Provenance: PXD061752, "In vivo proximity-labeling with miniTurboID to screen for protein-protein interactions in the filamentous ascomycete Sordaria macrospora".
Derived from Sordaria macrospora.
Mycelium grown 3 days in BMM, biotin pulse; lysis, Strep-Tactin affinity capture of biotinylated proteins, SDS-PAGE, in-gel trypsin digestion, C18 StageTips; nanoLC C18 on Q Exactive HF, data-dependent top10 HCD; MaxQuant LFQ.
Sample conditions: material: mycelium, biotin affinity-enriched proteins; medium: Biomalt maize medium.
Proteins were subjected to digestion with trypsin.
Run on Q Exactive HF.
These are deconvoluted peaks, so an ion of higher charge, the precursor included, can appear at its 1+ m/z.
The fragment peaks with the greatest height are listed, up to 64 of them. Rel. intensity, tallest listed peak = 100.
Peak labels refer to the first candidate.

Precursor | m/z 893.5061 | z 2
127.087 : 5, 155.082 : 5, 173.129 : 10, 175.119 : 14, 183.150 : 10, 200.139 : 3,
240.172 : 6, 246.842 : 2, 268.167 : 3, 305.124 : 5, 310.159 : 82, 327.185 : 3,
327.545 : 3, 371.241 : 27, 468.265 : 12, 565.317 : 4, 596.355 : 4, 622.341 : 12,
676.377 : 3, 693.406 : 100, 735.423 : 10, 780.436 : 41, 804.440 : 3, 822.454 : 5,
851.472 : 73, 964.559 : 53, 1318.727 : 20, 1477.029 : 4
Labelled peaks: 175.12: y1 +R | 371.24: y3 +PV | 596.36: y5 +PQ | 693.41: y6 +P | 780.44: y7 +S | 851.47: y8 +A | 964.56: y9 +I | 1318.73: y10 +K[Biotin] | 822.45: b6 | 676.38: y6-17 | 804.44: b6-18 | 173.13: a2 | 127.09: internal-GP-28 | 155.08: internal-GP | 268.17: internal-LGP | 468.27: internal-IK[Biotin] | 565.32: internal-PIK[Biotin] | 622.34: internal-GPIK[Biotin]
Putative peptide: SLGPIK[Biotin]IASPPQPVR (confidence 90%)
Mods: biotinylation on K6
Molecular formula: C81H136N22O21S
Bonds covered: 8 of 14
Observed mass: 1784.998 Da
Residues whose order the peaks leave open: S1-I5, P11-Q12, P13-V14